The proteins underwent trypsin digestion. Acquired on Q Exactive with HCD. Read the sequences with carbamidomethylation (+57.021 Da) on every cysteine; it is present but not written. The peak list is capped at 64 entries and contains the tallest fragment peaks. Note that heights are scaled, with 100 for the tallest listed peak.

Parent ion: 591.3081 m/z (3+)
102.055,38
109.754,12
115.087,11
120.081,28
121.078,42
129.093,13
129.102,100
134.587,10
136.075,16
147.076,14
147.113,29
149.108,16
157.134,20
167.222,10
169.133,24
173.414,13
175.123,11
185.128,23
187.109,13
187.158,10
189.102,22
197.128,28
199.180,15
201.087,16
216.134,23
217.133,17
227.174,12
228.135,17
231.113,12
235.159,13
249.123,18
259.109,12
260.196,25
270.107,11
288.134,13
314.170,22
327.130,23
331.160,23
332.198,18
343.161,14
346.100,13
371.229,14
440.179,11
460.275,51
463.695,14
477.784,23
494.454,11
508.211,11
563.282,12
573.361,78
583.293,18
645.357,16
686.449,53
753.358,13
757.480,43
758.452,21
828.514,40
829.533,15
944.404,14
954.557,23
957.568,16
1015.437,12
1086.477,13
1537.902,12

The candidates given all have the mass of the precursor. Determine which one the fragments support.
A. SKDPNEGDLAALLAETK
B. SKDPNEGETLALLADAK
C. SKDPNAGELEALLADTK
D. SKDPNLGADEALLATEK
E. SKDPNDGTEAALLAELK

Answer: E, SKDPNDGTEAALLAELK.

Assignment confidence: firm, 99%
What each peak is:
m/z 102.055: imm. E
m/z 129.102: y1-H2O
m/z 147.113: y1
m/z 216.134: b2
m/z 260.196: y2
m/z 314.170: LAE internal
m/z 327.130: DPN internal
m/z 331.160: b3
m/z 371.229: y3-H2O
m/z 460.275: y4
m/z 463.695: b9-H2O(2+)
m/z 508.211: b10(2+)
m/z 573.361: y5
m/z 686.449: y6
m/z 757.480: y7
m/z 828.514: y8
m/z 944.404: b9
m/z 957.568: y9
m/z 1015.437: b10
m/z 1086.477: b11